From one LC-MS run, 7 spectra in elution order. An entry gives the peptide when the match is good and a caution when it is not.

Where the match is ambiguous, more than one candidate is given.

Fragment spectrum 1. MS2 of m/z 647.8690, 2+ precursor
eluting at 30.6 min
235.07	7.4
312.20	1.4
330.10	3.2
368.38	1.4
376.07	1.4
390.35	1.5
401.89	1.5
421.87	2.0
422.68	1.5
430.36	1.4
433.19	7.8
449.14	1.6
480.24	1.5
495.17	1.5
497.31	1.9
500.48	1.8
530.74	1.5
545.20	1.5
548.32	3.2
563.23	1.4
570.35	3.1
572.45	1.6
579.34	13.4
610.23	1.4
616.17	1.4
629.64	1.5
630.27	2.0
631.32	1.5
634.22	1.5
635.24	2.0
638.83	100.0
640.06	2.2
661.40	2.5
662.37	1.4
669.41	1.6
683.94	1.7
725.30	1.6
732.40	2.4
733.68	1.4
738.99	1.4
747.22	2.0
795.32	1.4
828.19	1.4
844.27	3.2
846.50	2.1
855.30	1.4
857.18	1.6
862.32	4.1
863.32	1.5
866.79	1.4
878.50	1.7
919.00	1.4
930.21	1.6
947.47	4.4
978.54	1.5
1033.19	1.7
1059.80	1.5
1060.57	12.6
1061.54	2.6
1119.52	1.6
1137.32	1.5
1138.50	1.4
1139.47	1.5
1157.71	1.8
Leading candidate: HPITNAIDGK(tmt) (99%)
Calculated mass: 1293.7244 Da
Bonds covered: 8 of 9
Source protein: Laminin subunit alpha-2 (LAMA2, P24043)
Residues the ladder does not order: G9-K10
Peak labels:
235.07	7.4 [b2]
312.20	1.4 [?]
330.10	3.2 [b3-H2O]
368.38	1.4 [?]
376.07	1.4 [?]
390.35	1.5 [?]
401.89	1.5 [?]
421.87	2.0 [?]
422.68	1.5 [?]
430.36	1.4 [?]
433.19	7.8 [y2]
449.14	1.6 [?]
480.24	1.5 [?]
495.17	1.5 [?]
497.31	1.9 [?]
500.48	1.8 [?]
530.74	1.5 [?]
545.20	1.5 [?]
548.32	3.2 [y3]
563.23	1.4 [?]
570.35	3.1 [y9-H2O(2+)]
572.45	1.6 [?]
579.34	13.4 [y9(2+)]
610.23	1.4 [?]
616.17	1.4 [?]
629.64	1.5 [?]
630.27	2.0 [?]
631.32	1.5 [?]
634.22	1.5 [?]
635.24	2.0 [?]
638.83	100.0 [parent-H2O(2+)]
640.06	2.2 [?]
661.40	2.5 [y4]
662.37	1.4 [y4 M+1]
669.41	1.6 [?]
683.94	1.7 [?]
725.30	1.6 [?]
732.40	2.4 [y5]
733.68	1.4 [?]
738.99	1.4 [?]
747.22	2.0 [?]
795.32	1.4 [?]
828.19	1.4 [?]
844.27	3.2 [b8-H2O]
846.50	2.1 [y6]
855.30	1.4 [?]
857.18	1.6 [?]
862.32	4.1 [b8]
863.32	1.5 [b8 M+1]
866.79	1.4 [?]
878.50	1.7 [?]
919.00	1.4 [?]
930.21	1.6 [?]
947.47	4.4 [y7]
978.54	1.5 [?]
1033.19	1.7 [?]
1059.80	1.5 [?]
1060.57	12.6 [y8]
1061.54	2.6 [y8 M+1]
1119.52	1.6 [?]
1137.32	1.5 [?]
1138.50	1.4 [?]
1139.47	1.5 [?]
1157.71	1.8 [?]

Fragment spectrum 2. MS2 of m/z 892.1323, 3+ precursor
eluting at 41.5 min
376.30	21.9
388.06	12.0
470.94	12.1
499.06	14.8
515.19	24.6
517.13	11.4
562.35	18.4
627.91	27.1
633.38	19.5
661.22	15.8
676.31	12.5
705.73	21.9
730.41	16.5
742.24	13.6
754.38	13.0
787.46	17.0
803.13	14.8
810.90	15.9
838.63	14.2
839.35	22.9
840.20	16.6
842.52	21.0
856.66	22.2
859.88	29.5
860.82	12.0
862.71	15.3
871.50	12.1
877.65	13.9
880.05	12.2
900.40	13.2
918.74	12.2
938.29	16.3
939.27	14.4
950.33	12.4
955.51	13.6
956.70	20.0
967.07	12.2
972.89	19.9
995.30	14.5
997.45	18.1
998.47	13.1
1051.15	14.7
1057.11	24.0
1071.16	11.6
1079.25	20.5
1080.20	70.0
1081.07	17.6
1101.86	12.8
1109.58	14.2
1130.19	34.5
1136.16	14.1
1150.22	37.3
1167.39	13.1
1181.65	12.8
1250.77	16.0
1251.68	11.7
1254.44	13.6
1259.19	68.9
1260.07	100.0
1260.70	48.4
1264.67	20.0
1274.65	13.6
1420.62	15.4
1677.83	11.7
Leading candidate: no confident match

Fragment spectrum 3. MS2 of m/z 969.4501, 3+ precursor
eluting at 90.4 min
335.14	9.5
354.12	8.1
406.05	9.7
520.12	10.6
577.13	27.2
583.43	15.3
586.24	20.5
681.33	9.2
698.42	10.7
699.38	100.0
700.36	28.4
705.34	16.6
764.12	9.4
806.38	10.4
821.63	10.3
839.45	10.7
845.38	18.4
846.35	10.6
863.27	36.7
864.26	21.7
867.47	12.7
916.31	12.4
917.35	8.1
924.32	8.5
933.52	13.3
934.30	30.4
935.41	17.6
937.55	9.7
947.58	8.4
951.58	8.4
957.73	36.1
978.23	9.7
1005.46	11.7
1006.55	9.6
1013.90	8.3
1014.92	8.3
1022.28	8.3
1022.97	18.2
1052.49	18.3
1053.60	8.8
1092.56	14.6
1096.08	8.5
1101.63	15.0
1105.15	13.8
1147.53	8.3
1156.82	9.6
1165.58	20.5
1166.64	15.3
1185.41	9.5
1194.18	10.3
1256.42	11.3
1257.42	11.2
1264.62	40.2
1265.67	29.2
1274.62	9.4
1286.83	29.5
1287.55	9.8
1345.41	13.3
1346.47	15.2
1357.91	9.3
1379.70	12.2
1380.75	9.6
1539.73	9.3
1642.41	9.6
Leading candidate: (tmt)-EQVLPAGQIVN(deam)C(cam)DC(cam)SAAGTQGNAC(cam)R (50%); alternatively (tmt)-EQVLPAGQ(deam)IVNC(cam)DC(cam)SAAGTQGNAC(cam)R (45%)
Source protein: Laminin subunit alpha-5 (LAMA5, O15230)
Peak labels under the best match:
335.14	9.5 [y2]
354.12	8.1 [?]
406.05	9.7 [y3]
520.12	10.6 [y4]
577.13	27.2 [y5]
583.43	15.3 [?]
586.24	20.5 [b3]
681.33	9.2 [b4-H2O]
698.42	10.7 [?]
699.38	100.0 [b4]
700.36	28.4 [b4 M+1]
705.34	16.6 [y6]
764.12	9.4 [y14(2+)]
806.38	10.4 [y7]
821.63	10.3 [y15(2+)]
839.45	10.7 [a6]
845.38	18.4 [?]
846.35	10.6 [?]
863.27	36.7 [y8]
864.26	21.7 [y8 M+1]
867.47	12.7 [b6]
916.31	12.4 [y9-H2O]
917.35	8.1 [y9-H2O M+1]
924.32	8.5 [b7]
933.52	13.3 [?]
934.30	30.4 [y9]
935.41	17.6 [y9 M+1]
937.55	9.7 [?]
947.58	8.4 [?]
951.58	8.4 [b15(2+)]
957.73	36.1 [?]
978.23	9.7 [?]
1005.46	11.7 [y10]
1006.55	9.6 [y10 M+1]
1013.90	8.3 [?]
1014.92	8.3 [?]
1022.28	8.3 [b17(2+)]
1022.97	18.2 [?]
1052.49	18.3 [b8]
1053.60	8.8 [b8 M+1]
1092.56	14.6 [b19-H2O(2+) or y11]
1096.08	8.5 [?]
1101.63	15.0 [b19(2+)]
1105.15	13.8 [?]
1147.53	8.3 [b9-H2O]
1156.82	9.6 [?]
1165.58	20.5 [b9 or b20(2+)]
1166.64	15.3 [?]
1185.41	9.5 [?]
1194.18	10.3 [b21(2+)]
1256.42	11.3 [?]
1257.42	11.2 [?]
1264.62	40.2 [b10]
1265.67	29.2 [b10 M+1]
1274.62	9.4 [y24(2+)]
1286.83	29.5 [b23(2+)]
1287.55	9.8 [?]
1345.41	13.3 [?]
1346.47	15.2 [?]
1357.91	9.3 [?]
1379.70	12.2 [b11]
1380.75	9.6 [b11 M+1]
1539.73	9.3 [b12]
1642.41	9.6 [y15]

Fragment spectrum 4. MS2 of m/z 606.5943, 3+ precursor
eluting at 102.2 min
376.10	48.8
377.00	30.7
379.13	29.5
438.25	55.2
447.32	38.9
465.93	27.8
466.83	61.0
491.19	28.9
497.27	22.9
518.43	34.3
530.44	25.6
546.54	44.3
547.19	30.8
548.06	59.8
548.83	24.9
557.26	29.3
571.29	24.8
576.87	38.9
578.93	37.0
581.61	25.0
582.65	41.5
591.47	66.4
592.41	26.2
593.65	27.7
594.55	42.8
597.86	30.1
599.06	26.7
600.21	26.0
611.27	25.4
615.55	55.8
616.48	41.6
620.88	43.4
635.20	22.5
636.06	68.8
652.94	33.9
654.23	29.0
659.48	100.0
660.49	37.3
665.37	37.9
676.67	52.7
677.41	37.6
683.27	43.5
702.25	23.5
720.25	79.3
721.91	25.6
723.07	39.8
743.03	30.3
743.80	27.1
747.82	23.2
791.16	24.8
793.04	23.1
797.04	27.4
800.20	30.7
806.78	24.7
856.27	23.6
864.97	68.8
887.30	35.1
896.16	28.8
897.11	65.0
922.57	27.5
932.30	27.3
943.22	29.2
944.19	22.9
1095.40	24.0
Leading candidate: (tmt)-C(cam)DC(cam)PLGYSGLSC(cam)EA (90%)
Calculated mass: 1816.7633 Da
Bonds covered: 9 of 13
Source protein: Laminin subunit alpha-2 (LAMA2, P24043)
Residues the ladder does not order: C1-L5
Peak labels:
376.10	48.8 [?]
377.00	30.7 [?]
379.13	29.5 [y3]
438.25	55.2 [?]
447.32	38.9 [?]
465.93	27.8 [y4]
466.83	61.0 [?]
491.19	28.9 [?]
497.27	22.9 [?]
518.43	34.3 [?]
530.44	25.6 [?]
546.54	44.3 [?]
547.19	30.8 [?]
548.06	59.8 [b7(2+)]
548.83	24.9 [?]
557.26	29.3 [?]
571.29	24.8 [?]
576.87	38.9 [?]
578.93	37.0 [y5]
581.61	25.0 [?]
582.65	41.5 [?]
591.47	66.4 [b8(2+)]
592.41	26.2 [?]
593.65	27.7 [?]
594.55	42.8 [?]
597.86	30.1 [?]
599.06	26.7 [?]
600.21	26.0 [?]
611.27	25.4 [b9-H2O(2+)]
615.55	55.8 [?]
616.48	41.6 [?]
620.88	43.4 [?]
635.20	22.5 [?]
636.06	68.8 [y6]
652.94	33.9 [?]
654.23	29.0 [?]
659.48	100.0 [?]
660.49	37.3 [?]
665.37	37.9 [?]
676.67	52.7 [b10(2+)]
677.41	37.6 [?]
683.27	43.5 [?]
702.25	23.5 [?]
720.25	79.3 [b11(2+)]
721.91	25.6 [?]
723.07	39.8 [y7]
743.03	30.3 [?]
743.80	27.1 [?]
747.82	23.2 [?]
791.16	24.8 [b12-H2O(2+)]
793.04	23.1 [?]
797.04	27.4 [?]
800.20	30.7 [b12(2+)]
806.78	24.7 [?]
856.27	23.6 [?]
864.97	68.8 [b13(2+)]
887.30	35.1 [?]
896.16	28.8 [?]
897.11	65.0 [?]
922.57	27.5 [?]
932.30	27.3 [b6]
943.22	29.2 [y9]
944.19	22.9 [?]
1095.40	24.0 [b7]

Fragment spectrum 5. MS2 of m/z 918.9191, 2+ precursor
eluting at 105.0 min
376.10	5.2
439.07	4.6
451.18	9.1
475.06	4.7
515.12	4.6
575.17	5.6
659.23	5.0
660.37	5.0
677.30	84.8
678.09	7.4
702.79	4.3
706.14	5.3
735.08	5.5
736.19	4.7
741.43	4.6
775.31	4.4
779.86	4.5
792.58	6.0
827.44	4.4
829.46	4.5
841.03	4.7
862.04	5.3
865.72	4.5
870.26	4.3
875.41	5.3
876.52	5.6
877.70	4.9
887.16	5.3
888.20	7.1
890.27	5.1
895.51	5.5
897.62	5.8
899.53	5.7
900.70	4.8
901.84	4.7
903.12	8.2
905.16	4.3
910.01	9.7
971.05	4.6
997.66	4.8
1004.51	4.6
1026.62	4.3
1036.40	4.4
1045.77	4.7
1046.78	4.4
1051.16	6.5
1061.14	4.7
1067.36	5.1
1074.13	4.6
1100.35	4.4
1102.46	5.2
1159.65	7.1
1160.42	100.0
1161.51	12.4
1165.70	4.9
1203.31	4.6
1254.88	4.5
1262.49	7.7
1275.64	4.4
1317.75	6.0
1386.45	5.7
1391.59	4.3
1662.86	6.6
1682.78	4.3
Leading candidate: (tmt)-SQ(deam)EC(cam)YFDPELYR (98%)
Calculated mass: 1835.8239 Da
Bonds covered: 6 of 11
Source protein: Laminin subunit gamma-1 (LAMC1, P11047)
Residues the ladder does not order: S1-Q2, Y5-D7, P8-E9, L10-Y11
Peak labels:
376.10	5.2 [?]
439.07	4.6 [?]
451.18	9.1 [y3]
475.06	4.7 [?]
515.12	4.6 [?]
575.17	5.6 [b3]
659.23	5.0 [y5-H2O]
660.37	5.0 [?]
677.30	84.8 [y5]
678.09	7.4 [?]
702.79	4.3 [?]
706.14	5.3 [?]
735.08	5.5 [?]
736.19	4.7 [?]
741.43	4.6 [?]
775.31	4.4 [y6-NH3]
779.86	4.5 [?]
792.58	6.0 [?]
827.44	4.4 [?]
829.46	4.5 [?]
841.03	4.7 [?]
862.04	5.3 [?]
865.72	4.5 [?]
870.26	4.3 [a5]
875.41	5.3 [?]
876.52	5.6 [?]
877.70	4.9 [?]
887.16	5.3 [?]
888.20	7.1 [?]
890.27	5.1 [?]
895.51	5.5 [?]
897.62	5.8 [?]
899.53	5.7 [?]
900.70	4.8 [?]
901.84	4.7 [?]
903.12	8.2 [?]
905.16	4.3 [?]
910.01	9.7 [parent-H2O(2+)]
971.05	4.6 [?]
997.66	4.8 [?]
1004.51	4.6 [?]
1026.62	4.3 [?]
1036.40	4.4 [?]
1045.77	4.7 [?]
1046.78	4.4 [?]
1051.16	6.5 [?]
1061.14	4.7 [?]
1067.36	5.1 [?]
1074.13	4.6 [?]
1100.35	4.4 [?]
1102.46	5.2 [y8]
1159.65	7.1 [?]
1160.42	100.0 [b7]
1161.51	12.4 [b7 M+1]
1165.70	4.9 [?]
1203.31	4.6 [?]
1254.88	4.5 [?]
1262.49	7.7 [y9]
1275.64	4.4 [?]
1317.75	6.0 [?]
1386.45	5.7 [b9]
1391.59	4.3 [y10]
1662.86	6.6 [b11]
1682.78	4.3 [?]

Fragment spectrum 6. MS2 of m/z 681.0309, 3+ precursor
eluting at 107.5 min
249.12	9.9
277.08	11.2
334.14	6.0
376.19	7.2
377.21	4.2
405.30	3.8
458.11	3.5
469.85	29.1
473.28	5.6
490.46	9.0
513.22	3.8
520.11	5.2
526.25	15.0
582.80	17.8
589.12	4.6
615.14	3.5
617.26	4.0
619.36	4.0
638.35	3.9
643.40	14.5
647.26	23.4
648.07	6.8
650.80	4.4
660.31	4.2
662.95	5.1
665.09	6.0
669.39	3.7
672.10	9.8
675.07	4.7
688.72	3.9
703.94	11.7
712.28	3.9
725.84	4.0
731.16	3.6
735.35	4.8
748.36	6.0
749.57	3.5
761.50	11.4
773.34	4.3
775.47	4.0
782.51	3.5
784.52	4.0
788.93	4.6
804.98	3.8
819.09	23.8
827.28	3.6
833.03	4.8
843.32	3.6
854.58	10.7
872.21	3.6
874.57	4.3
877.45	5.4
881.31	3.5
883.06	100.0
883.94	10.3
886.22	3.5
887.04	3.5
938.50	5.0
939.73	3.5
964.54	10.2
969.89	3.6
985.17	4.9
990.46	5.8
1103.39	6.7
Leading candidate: IYGADDIELLPEAQHK(tmt) (99%)
Calculated mass: 2040.0731 Da
Bonds covered: 12 of 15
Source protein: C-1-tetrahydrofolate synthase, cytoplasmic (MTHFD1, P11586)
Residues the ladder does not order: P11-Q14
Peak labels:
249.12	9.9 [a2]
277.08	11.2 [b2]
334.14	6.0 [b3]
376.19	7.2 [y1]
377.21	4.2 [?]
405.30	3.8 [b4]
458.11	3.5 [?]
469.85	29.1 [y6(2+) or y10(3+)]
473.28	5.6 [?]
490.46	9.0 [?]
513.22	3.8 [y2]
520.11	5.2 [?]
526.25	15.0 [y7(2+)]
582.80	17.8 [y8(2+)]
589.12	4.6 [?]
615.14	3.5 [?]
617.26	4.0 [b6-H2O]
619.36	4.0 [?]
638.35	3.9 [?]
643.40	14.5 [y15(3+)]
647.26	23.4 [y9(2+)]
648.07	6.8 [?]
650.80	4.4 [?]
660.31	4.2 [?]
662.95	5.1 [?]
665.09	6.0 [?]
669.39	3.7 [?]
672.10	9.8 [?]
675.07	4.7 [?]
688.72	3.9 [?]
703.94	11.7 [y10(2+)]
712.28	3.9 [?]
725.84	4.0 [?]
731.16	3.6 [?]
735.35	4.8 [?]
748.36	6.0 [b7]
749.57	3.5 [?]
761.50	11.4 [y11(2+)]
773.34	4.3 [?]
775.47	4.0 [?]
782.51	3.5 [?]
784.52	4.0 [?]
788.93	4.6 [?]
804.98	3.8 [?]
819.09	23.8 [y12(2+)]
827.28	3.6 [?]
833.03	4.8 [?]
843.32	3.6 [?]
854.58	10.7 [y13(2+)]
872.21	3.6 [?]
874.57	4.3 [?]
877.45	5.4 [b8]
881.31	3.5 [?]
883.06	100.0 [y14(2+)]
883.94	10.3 [?]
886.22	3.5 [?]
887.04	3.5 [?]
938.50	5.0 [y6]
939.73	3.5 [?]
964.54	10.2 [y15(2+)]
969.89	3.6 [?]
985.17	4.9 [?]
990.46	5.8 [b9]
1103.39	6.7 [?]

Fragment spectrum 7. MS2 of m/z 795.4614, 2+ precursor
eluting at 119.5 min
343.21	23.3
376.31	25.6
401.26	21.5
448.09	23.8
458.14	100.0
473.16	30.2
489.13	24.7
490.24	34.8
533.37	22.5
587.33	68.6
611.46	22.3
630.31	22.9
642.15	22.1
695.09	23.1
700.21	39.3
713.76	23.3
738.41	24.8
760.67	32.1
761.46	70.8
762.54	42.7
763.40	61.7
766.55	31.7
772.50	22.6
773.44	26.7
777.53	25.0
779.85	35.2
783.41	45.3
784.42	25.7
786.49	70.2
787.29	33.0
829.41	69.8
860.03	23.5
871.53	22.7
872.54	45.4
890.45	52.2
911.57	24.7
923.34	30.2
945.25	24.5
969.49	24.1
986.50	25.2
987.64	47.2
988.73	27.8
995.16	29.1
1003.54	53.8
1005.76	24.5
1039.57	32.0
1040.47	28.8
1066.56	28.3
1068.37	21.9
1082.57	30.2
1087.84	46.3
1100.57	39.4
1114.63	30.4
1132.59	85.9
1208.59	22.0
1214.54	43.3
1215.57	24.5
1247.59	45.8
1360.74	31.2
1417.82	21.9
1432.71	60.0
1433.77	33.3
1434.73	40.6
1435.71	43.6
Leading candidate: (tmt)-LN(deam)EIEGTLNK(tmt) (99%)
Calculated mass: 1588.9078 Da
Bonds covered: 7 of 9
Source protein: Laminin subunit gamma-1 (LAMC1, P11047)
Residues the ladder does not order: G6-L8
Peak labels:
343.21	23.3 [b1]
376.31	25.6 [y1]
401.26	21.5 [?]
448.09	23.8 [?]
458.14	100.0 [b2]
473.16	30.2 [?]
489.13	24.7 [?]
490.24	34.8 [y2]
533.37	22.5 [?]
587.33	68.6 [b3]
611.46	22.3 [?]
630.31	22.9 [?]
642.15	22.1 [?]
695.09	23.1 [?]
700.21	39.3 [b4]
713.76	23.3 [?]
738.41	24.8 [?]
760.67	32.1 [?]
761.46	70.8 [y5]
762.54	42.7 [y5 M+1]
763.40	61.7 [?]
766.55	31.7 [?]
772.50	22.6 [?]
773.44	26.7 [?]
777.53	25.0 [?]
779.85	35.2 [?]
783.41	45.3 [?]
784.42	25.7 [?]
786.49	70.2 [parent-H2O(2+)]
787.29	33.0 [?]
829.41	69.8 [b5]
860.03	23.5 [?]
871.53	22.7 [?]
872.54	45.4 [?]
890.45	52.2 [y6]
911.57	24.7 [?]
923.34	30.2 [?]
945.25	24.5 [?]
969.49	24.1 [b7-H2O]
986.50	25.2 [y7-NH3]
987.64	47.2 [?]
988.73	27.8 [?]
995.16	29.1 [?]
1003.54	53.8 [y7]
1005.76	24.5 [?]
1039.57	32.0 [?]
1040.47	28.8 [?]
1066.56	28.3 [?]
1068.37	21.9 [?]
1082.57	30.2 [b8-H2O]
1087.84	46.3 [?]
1100.57	39.4 [b8]
1114.63	30.4 [?]
1132.59	85.9 [y8]
1208.59	22.0 [?]
1214.54	43.3 [b9]
1215.57	24.5 [b9 M+1]
1247.59	45.8 [y9]
1360.74	31.2 [?]
1417.82	21.9 [?]
1432.71	60.0 [?]
1433.77	33.3 [?]
1434.73	40.6 [?]
1435.71	43.6 [?]

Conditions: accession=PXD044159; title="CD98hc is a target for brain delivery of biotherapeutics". The sample originates from Homo sapiens. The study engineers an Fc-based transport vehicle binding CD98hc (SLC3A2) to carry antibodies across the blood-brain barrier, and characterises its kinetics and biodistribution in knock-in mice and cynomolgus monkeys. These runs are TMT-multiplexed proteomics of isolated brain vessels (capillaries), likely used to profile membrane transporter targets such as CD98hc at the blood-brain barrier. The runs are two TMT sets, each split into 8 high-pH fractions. The protease used was trypsin. Fragmentation: CID; instrument: Orbitrap Fusion. Fragment tolerance: 0.5 m/z.